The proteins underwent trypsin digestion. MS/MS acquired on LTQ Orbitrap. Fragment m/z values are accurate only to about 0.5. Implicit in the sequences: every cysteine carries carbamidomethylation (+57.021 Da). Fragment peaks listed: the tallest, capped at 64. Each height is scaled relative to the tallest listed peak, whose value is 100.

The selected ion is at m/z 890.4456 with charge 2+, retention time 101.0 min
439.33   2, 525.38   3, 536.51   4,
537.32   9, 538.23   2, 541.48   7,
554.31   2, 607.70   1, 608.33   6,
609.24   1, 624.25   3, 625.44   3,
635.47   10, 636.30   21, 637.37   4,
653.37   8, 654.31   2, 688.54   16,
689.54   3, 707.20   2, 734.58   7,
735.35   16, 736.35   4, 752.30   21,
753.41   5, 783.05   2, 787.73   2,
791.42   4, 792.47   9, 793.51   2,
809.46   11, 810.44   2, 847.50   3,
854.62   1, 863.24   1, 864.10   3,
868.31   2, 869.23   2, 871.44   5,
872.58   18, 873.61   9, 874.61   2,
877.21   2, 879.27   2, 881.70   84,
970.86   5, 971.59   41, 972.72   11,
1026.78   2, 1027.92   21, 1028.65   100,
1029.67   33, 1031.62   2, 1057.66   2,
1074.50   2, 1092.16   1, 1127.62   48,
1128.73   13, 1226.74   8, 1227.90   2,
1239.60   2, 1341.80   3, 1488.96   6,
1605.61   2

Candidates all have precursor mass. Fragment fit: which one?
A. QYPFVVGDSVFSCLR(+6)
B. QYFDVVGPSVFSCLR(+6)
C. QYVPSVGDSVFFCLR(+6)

Candidate B: QYFDVVGPSVFSCLR(+6).

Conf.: 99%
Fragment matches: b3 439.33 | b4-NH3 537.32 | b4-NH3 isotope 538.23 | y4 541.48 | b4 554.31 | b5-H2O 635.47 | b5-NH3 636.30 | b5-NH3 isotope 637.37 | b5 653.37 | b5 isotope 654.31 | y5 688.54 | y5 isotope 689.54 | b6-NH3 735.35 | b6-NH3 isotope 736.35 | b6 752.30 | b6 isotope 753.41 | b7-H2O 791.42 | b7-NH3 792.47 | b7-NH3 isotope 793.51 | b7 809.46 | b7 isotope 810.44 | precursor-H2O++ 881.70 | y8 971.59 | y8 isotope 972.72 | y9 1028.65 | y9 isotope 1029.67 | y10 1127.62 | y10 isotope 1128.73 | y11 1226.74 | y11 isotope 1227.90 | b11 1239.60 | y12 1341.80 | y13 1488.96